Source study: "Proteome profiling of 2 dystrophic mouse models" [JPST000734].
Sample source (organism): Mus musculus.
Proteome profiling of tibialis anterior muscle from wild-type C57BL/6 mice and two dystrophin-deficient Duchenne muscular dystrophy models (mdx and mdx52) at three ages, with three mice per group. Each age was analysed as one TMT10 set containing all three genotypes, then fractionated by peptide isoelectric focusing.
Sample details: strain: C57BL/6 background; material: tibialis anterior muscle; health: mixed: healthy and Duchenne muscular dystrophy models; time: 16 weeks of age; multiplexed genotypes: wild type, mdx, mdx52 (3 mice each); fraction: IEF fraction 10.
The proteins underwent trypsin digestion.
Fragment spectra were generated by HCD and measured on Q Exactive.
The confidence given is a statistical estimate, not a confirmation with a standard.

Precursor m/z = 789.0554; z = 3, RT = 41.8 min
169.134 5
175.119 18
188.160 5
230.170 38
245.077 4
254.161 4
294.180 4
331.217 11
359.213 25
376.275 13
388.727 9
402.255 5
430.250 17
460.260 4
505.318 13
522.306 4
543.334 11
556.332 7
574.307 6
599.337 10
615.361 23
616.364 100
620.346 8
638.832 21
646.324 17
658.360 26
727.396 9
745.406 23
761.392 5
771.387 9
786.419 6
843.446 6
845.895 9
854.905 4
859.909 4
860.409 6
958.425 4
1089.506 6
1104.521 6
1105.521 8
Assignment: (tmt)-EAIN(deam)QGMDEELERDEK(tmt) 0.95
Mods: a TMT 6/10/11-plex tag on the N-terminus, deamidation on N4 and a TMT 6/10/11-plex tag on K16
Theoretical neutral mass: 2364.1521 Da
Explained intensity: 45%
Bonds covered: 12 of 15
Protein: Pyruvate dehydrogenase E1 component subunit beta, mitochondrial (Pdhb, Q9D051)
Species: Mus musculus
Observed mass: 2364.144 Da
Order not shown by the fragments: M7-D8, E10-E12
Fragment annotation:
230.170: cleaved tag
331.217: a_1
359.213: b_1
376.275: y_1
388.727: y_4²⁺
402.255: a_2
430.250: b_2
505.318: y_2
543.334: b_3
574.307: y_7²⁺
620.346: y_3
638.832: y_8²⁺
658.360: b_4
786.419: b_5
843.446: b_6
845.895: y_12-NH3²⁺
1089.506: b_8